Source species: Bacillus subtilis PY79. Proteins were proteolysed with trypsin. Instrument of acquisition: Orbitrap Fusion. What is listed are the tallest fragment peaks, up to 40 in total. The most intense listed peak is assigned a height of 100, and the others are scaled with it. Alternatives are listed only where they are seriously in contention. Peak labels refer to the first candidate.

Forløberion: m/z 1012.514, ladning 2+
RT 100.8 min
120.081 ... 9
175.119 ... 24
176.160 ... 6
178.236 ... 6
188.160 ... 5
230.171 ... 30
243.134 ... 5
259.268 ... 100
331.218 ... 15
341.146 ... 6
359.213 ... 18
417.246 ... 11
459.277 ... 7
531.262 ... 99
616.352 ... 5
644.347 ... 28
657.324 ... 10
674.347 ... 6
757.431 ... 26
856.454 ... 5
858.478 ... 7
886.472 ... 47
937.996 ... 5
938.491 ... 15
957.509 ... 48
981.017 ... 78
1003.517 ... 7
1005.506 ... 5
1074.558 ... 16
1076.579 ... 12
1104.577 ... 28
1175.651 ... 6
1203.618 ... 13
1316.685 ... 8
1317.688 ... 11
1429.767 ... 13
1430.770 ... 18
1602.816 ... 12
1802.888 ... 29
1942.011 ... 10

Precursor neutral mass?
It comes to 2023.013 Da, via (m/z − 1.00728) × 2.

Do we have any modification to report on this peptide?
Yes, as follows: a TMT 6/10/11-plex tag on the N-terminus and oxidation on M10.

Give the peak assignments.
175.119,y1 +R
417.246,y3 +IE
674.347,y5 +QE
359.213,b1 +[TMT6plex]-E
531.262,b3 +GD
644.347,b4 +I
757.431,b5 +L
886.472,b6 +E
957.509,b7 +A
1104.577,b8 +F
657.324,y5-NH3
856.454,y7-CH4SO
1074.558,y9-CH4SO
1316.685,y11-CH4SO
1429.767,y12-CH4SO
331.218,a1
616.352,a4
858.478,a6
1076.579,a8
1003.517,precursor-H2O 2+
243.134,int LE
120.081,imm F
230.171,whole tag
1317.688,y11-CH4SO isotope
1430.770,y12-CH4SO isotope

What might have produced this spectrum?
[TMT6plex]-EGDILEAFVM[Oxidation]QEIER
Confidence in the match: 0.99
Also possible: -

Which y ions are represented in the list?
y1, y3 and y5.